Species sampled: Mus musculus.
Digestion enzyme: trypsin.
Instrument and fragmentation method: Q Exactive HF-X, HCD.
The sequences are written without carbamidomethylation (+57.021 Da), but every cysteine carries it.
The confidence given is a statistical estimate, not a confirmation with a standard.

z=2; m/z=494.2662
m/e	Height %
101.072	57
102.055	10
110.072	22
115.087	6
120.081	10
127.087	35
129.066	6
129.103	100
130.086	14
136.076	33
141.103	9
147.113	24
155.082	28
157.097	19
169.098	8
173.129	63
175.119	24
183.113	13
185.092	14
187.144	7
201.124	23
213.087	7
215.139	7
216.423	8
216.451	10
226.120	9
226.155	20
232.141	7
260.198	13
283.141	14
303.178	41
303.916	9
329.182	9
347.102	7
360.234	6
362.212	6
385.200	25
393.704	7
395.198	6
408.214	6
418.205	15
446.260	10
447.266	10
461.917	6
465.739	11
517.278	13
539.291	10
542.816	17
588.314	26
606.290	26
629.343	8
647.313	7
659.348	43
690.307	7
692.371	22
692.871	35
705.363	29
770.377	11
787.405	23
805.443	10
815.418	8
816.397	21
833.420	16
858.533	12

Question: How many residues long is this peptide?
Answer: Residue count: 9.

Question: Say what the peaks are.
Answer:
- y1, 175.119
- y2, 303.178
- y3, 418.205
- y4, 517.278
- y5, 588.314
- y6, 659.348
- y7, 787.405
- b2, 201.124
- b3, 329.182
- y7-NH3, 770.377
- y7-H2O²⁺, 385.200
- b2-H2O, 183.113
- a2, 173.129
- immonium Q, 101.072

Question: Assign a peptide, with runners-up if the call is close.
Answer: SLQAAVDQR
Estimated probability: 99%
Runners-up: nothing close
Further peaks fit a co-eluting peptide: GPQVCGELK (2+, m/z 494.25): y1 147.113, b2 155.082, y2 260.198, b3 283.141, y4 446.260, y5 606.290, y6 705.363, y7 833.420